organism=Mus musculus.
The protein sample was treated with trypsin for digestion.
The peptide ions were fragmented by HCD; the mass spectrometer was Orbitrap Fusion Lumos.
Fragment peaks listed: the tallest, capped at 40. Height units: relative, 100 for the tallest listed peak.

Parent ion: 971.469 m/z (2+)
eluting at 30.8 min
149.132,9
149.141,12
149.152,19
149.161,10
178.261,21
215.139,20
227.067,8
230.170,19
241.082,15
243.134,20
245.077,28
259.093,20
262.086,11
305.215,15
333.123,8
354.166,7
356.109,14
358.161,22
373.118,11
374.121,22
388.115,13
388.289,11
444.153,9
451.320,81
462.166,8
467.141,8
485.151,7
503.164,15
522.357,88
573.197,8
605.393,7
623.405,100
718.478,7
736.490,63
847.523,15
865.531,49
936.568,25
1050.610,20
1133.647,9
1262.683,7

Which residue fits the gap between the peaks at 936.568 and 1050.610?
For a gap of 114.042, the match is asparagine (N), with residue mass 114.043.

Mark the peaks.
451.32 is y1, 522.36 is y2, 623.41 is y3, 736.49 is y4, 865.53 is y5, 936.57 is y6, 1050.61 is y7, 243.13 is b2, 358.16 is b3, 605.39 is y3-18, 718.48 is y4-18, 847.52 is y5-18, 1133.65 is y8-64, 1262.68 is y9-64, 215.14 is a2, 227.07 is ED-18 internal, 241.08 is EE-18 internal, 245.08 is ED internal, 259.09 is EE internal, 262.09 is M(ox)N internal, 333.12 is M(ox)NA internal, 356.11 is EDE-18 internal, 374.12 is EDE internal, 462.17 is EM(ox)NA internal, 503.16 is EDEE internal, 305.22 is whole tag

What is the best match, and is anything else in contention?
- LEDEEEM(ox)NAELTAK(tmtpro) - 0.99

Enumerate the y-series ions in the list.
y1, y2, y3, y4, y5, y6 and y7.

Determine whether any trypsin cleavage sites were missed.
The peptide contains none.

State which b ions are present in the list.
b2 and b3.

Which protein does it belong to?
Myosin-6 (Myh6, Q02566), residues 928 to 941; number of other genes with the same peptide: 1.